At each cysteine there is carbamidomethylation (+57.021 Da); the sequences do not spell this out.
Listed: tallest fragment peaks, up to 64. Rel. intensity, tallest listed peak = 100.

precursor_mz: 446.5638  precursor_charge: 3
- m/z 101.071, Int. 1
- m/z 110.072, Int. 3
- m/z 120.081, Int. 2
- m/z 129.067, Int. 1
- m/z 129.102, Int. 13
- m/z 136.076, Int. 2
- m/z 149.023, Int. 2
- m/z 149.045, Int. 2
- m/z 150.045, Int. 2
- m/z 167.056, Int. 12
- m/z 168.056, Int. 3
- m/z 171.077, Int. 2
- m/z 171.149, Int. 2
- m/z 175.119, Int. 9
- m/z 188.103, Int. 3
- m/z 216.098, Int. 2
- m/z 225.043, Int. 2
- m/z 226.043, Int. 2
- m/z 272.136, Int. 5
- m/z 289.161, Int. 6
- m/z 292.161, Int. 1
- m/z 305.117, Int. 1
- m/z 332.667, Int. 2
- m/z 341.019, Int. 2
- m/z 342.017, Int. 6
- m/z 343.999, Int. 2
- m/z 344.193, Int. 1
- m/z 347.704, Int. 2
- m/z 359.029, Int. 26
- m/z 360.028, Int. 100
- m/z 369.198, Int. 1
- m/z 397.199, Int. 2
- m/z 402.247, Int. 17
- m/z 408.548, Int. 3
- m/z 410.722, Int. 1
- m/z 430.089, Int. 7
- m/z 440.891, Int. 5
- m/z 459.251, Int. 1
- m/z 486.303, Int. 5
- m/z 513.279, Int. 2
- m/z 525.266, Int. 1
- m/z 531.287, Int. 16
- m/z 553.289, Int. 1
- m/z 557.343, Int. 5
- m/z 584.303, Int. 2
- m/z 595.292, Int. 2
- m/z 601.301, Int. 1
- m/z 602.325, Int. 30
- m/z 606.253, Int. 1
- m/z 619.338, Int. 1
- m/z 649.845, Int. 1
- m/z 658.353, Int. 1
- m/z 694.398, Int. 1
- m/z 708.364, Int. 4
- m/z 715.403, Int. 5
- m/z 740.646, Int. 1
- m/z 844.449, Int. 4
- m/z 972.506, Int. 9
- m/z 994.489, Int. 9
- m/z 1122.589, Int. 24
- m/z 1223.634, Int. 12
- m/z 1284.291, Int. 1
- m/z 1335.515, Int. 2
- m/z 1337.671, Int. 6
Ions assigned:
| m/z | ion |
|---|---|
| 175.12 | y(1) |
| 289.16 | y(2) |
| 402.25 | y(3) |
| 531.29 | y(4) |
| 602.33 | y(5) |
| 715.40 | y(6) |
| 994.49 | y(8) |
| 1122.59 | y(9) |
| 1223.63 | y(10) |
| 408.55 | y(10)(3+) |
| 216.10 | b(2) |
| 344.19 | b(3) |
| 525.27 | b(9)(2+) |
| 272.14 | y(2)-NH3 |
| 513.28 | y(4)-H2O |
| 553.29 | y(9)-NH3(2+) |
| 606.25 | b(5)-NH3 |
| 188.10 | a(2) |
| 440.89 | parent-NH3(3+) |
| 1337.67 | parent |
| 101.07 | immonium Q |
Proposed peptides: {"NTKQEIAEINR and a sodium ion in place of a proton (+21.982 Da), position not fixed by the fragments": "90%"}

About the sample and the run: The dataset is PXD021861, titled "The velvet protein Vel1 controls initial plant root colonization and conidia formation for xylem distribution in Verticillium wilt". The sample was sourced from Verticillium dahliae JR2. Digestion of the proteins employed trypsin. The measurements were made on Q Exactive HF. Processing: isotope clusters collapsed and converted to charge 1; other peaks left as measured.